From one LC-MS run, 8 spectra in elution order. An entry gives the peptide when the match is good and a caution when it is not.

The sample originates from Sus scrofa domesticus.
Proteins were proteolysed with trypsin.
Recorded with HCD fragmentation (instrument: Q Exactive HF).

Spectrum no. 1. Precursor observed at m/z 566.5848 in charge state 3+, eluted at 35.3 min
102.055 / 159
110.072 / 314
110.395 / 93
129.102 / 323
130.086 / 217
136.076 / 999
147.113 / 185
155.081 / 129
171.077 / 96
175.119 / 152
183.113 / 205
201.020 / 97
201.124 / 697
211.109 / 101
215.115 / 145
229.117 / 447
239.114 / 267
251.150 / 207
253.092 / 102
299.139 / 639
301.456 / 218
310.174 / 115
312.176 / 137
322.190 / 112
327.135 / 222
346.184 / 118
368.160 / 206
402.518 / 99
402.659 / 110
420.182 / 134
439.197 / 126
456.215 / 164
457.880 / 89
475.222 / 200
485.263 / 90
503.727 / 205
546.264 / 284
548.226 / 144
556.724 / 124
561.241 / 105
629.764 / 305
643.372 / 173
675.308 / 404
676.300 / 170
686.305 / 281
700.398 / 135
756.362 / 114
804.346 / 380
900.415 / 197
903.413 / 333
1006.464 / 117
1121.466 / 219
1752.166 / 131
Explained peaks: y1 +K = 147.113; y7++ = 368.160; y9 +DR = 1006.464; y9++ = 503.727; y10 +D = 1121.466; y10++ = 561.241; y11++ +H = 629.764; y11+++ = 420.182; y12++ +L = 686.305; b2 +YY = 327.135; y1-H2O = 129.102; y1-NH3 = 130.086; a2 = 299.139; imm. E = 102.055; imm. H = 110.072; imm. Y = 136.076
Assignment: YYLHDDREGEGSEK (very likely)
Elemental formula: C72H104N20O28 | Calculated monoisotopic mass: 1696.7329 Da | Matched intensity: 40% | Bond coverage: 6 of 13 | Organism: Sus scrofa

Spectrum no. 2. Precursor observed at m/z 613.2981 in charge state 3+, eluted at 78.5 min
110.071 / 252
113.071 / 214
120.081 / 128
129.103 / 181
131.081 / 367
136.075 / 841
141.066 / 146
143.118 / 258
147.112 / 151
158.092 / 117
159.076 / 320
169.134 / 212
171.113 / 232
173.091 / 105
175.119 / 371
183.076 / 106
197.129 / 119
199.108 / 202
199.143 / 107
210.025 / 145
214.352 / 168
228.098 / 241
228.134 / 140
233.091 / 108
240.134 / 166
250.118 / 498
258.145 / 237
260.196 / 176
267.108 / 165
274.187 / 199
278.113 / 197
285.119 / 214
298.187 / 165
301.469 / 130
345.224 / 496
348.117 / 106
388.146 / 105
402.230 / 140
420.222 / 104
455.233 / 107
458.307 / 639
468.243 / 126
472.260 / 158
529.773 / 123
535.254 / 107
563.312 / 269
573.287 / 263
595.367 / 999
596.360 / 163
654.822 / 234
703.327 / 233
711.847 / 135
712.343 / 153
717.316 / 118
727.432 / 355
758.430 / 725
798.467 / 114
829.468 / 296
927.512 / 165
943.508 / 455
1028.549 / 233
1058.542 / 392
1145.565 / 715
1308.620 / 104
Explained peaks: y1 +R = 175.119; y2 +V = 274.187; y3 +A = 345.224; y4 +L = 458.307; y5 +H = 595.367; y5++ = 298.187; y6 +Y = 758.430; y7 +A = 829.468; y8 +N = 943.508; y8++ = 472.260; y9 +D = 1058.542; y9++ = 529.773; y10 +S = 1145.565; y10++ = 573.287; y11 +Y = 1308.620; y11++ = 654.822; y12++ +N = 711.847; b2 +GT = 159.076; y1-NH3 = 158.092; y12-NH3++ = 703.327; b2-H2O = 141.066; b3-H2O = 228.098; b4-H2O = 285.119; a2 = 131.081; int(GL-CO) = 143.118; int(GL) = 171.113; int(LN) = 228.134; int(SGL-H2O) = 240.134; int(NY-CO) = 250.118; int(SGL) = 258.145; int(NY) = 278.113; int(SDNA) = 388.146; imm. H = 110.071; imm. Y = 136.075; y12++ iso1 = 712.343
Assignment: GTSGLNYSDNAYHLAVR (near certain)
Elemental formula: C79H120N24O27 | Calculated monoisotopic mass: 1836.8755 Da | Matched intensity: 71% | Bond coverage: 13 of 16

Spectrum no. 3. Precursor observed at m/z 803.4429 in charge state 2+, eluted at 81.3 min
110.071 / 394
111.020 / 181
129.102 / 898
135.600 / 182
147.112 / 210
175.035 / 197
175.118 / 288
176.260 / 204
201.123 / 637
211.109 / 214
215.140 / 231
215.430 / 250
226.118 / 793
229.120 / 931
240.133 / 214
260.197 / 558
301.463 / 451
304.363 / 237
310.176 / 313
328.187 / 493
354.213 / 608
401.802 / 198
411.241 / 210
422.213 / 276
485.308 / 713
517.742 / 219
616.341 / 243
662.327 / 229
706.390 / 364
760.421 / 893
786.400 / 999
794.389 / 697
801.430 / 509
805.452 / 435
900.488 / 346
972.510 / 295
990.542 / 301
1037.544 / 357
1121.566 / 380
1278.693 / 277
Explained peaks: y2 +KL = 260.197; y4 +PQ = 485.308; y5 +M = 616.341; y7 +GQ = 801.430; y8 +V = 900.488; y9 +H = 1037.544; y11 +LQ = 1278.693; b2 +EV = 229.120; b3 +V = 328.187; b6 +LQH = 706.390; b7 +V = 805.452; b9 +GQ = 990.542; b10 +M = 1121.566; b2-H2O = 211.109; b3-H2O = 310.176; b9-H2O = 972.510; a2 = 201.123; int(PQ) = 226.118; int(PQK) = 354.213; int(QHVG) = 422.213; imm. H = 110.071
Assignment: EVVLQHVGQMPQKL (near certain)
Elemental formula: C71H120N20O20S | Calculated monoisotopic mass: 1604.8708 Da | Matched intensity: 57% | Bond coverage: 8 of 13

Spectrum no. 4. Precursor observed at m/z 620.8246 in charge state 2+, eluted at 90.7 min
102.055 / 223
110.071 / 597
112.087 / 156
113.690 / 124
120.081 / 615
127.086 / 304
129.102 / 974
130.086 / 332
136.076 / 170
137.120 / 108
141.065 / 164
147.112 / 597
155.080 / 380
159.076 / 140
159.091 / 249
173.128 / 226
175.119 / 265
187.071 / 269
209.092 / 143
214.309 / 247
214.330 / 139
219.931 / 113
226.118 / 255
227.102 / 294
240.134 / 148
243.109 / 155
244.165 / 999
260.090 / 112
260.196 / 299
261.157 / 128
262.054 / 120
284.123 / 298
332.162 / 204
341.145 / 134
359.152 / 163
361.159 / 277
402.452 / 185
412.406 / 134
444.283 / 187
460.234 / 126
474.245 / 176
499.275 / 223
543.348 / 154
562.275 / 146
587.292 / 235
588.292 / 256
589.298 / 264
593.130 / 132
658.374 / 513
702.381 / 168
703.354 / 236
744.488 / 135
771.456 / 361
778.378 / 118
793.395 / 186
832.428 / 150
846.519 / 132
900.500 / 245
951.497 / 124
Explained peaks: y1 +K = 147.112; y2 +P = 244.165; y4 +SL = 444.283; y5 +V = 543.348; y6 +D = 658.374; y7 +L = 771.456; y8 +E = 900.500; y9++ +P = 499.275; b2 +GE = 187.071; b4 +GP = 341.145; y1-H2O = 129.102; y1-NH3 = 130.086; a2 = 159.076; int(EGP) = 284.123; imm. E = 102.055
Assignment: GEGPELDVSLPK (near certain)
Elemental formula: C54H89N13O20 | Calculated monoisotopic mass: 1239.6347 Da | Matched intensity: 38% | Bond coverage: 9 of 11

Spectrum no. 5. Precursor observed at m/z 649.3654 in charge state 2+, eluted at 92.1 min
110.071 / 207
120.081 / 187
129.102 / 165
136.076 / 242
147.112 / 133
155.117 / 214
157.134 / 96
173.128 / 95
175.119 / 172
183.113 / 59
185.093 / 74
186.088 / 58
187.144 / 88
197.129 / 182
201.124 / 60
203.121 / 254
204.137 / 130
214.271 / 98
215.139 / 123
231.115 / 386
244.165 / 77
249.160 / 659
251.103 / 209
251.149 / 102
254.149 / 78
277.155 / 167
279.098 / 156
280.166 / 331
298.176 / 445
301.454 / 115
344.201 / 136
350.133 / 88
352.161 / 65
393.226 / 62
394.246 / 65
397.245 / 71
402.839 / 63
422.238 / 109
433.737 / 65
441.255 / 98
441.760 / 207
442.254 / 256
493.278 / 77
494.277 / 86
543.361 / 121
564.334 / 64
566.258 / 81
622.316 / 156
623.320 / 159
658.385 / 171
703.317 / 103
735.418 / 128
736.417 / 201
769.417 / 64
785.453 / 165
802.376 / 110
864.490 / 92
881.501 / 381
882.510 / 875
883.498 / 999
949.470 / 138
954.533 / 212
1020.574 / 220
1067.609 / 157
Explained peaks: y1 +R = 175.119; y5 = 543.361; y6 +D = 658.385; y8 +PQ = 883.498; y8++ = 442.254; y9 +A = 954.533; y10 +L = 1067.609; b2 +VM = 231.115; b3 +L = 344.201; y7-NH3 = 769.417; y8-NH3++ = 433.737; b5-H2O = 494.277; b6-NH3 = 623.320; a2 = 203.121
Assignment: VMLAPQDVVVAR (near certain)
Elemental formula: C57H100N16O16S | Calculated monoisotopic mass: 1296.7224 Da | Matched intensity: 28% | Bond coverage: 6 of 11

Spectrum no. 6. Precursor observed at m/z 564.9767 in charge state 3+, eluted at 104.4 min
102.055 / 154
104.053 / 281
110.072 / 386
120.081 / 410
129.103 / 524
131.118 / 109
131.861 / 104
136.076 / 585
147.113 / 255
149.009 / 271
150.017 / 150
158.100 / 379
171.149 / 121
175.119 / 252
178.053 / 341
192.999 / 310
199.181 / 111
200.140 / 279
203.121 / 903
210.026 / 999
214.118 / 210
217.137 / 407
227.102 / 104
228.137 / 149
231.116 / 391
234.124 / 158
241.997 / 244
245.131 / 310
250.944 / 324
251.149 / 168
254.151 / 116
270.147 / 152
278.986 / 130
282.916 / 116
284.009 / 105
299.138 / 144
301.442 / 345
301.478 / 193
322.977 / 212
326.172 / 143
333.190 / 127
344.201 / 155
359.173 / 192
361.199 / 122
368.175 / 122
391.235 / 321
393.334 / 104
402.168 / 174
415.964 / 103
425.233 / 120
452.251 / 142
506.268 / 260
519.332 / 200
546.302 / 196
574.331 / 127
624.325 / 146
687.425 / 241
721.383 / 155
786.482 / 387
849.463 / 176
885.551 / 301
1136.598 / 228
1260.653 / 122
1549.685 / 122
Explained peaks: y1 +K = 147.113; y3 +PF = 391.235; y4 +K = 519.332; y7 +C(+57.02)AV = 849.463; y7++ = 425.233; y10 +SSI = 1136.598; b2 +MV = 231.116; y1-H2O = 129.103; a2 = 203.121; imm. M = 104.053; imm. F = 120.081
Assignment: MVVNISSIC(+57.02)AVKPFK (very likely)
Elemental formula: C76H129N19O20S2 | Calculated monoisotopic mass: 1691.9103 Da | Matched intensity: 25% | Bond coverage: 6 of 14

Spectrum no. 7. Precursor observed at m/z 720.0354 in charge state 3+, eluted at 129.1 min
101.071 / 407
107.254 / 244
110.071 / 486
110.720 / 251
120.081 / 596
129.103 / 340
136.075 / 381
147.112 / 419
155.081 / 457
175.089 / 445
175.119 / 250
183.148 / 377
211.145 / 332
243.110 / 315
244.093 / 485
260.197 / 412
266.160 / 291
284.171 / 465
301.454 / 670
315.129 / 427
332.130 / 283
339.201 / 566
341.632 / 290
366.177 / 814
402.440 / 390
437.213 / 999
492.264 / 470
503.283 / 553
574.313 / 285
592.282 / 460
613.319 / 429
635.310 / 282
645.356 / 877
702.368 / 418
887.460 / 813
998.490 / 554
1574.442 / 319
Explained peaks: y1 +K = 147.112; y2 +I = 260.197; y4 +DQ = 503.283; y5 +A = 574.313; y6 +A = 645.356; y8 +NQ = 887.460; y11++ +PLQ = 613.319; b3 +MAE = 332.130; y1-H2O = 129.103; y9-NH3 = 998.490; a2 = 175.089; int(AEN) = 315.129; int(PLQ) = 339.201; imm. Q = 101.071; imm. F = 120.081
Assignment: MAENLGFLGPLQNQAADQIK (very likely)
Elemental formula: C94H152N26O30S | Calculated monoisotopic mass: 2157.0888 Da | Matched intensity: 44% | Bond coverage: 8 of 19

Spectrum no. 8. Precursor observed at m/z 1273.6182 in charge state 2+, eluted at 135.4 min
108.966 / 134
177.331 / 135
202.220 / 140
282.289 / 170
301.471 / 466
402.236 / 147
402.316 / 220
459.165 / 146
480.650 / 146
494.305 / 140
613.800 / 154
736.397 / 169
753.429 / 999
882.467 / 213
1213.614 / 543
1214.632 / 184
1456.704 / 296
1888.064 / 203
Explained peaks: y7 = 753.429; y8 +E = 882.467; y11 +PYA = 1213.614; y13 +GW = 1456.704; y7-NH3 = 736.397
Assignment: AAGSSGFQAAEIGWPYAEPPEALAR (toss-up)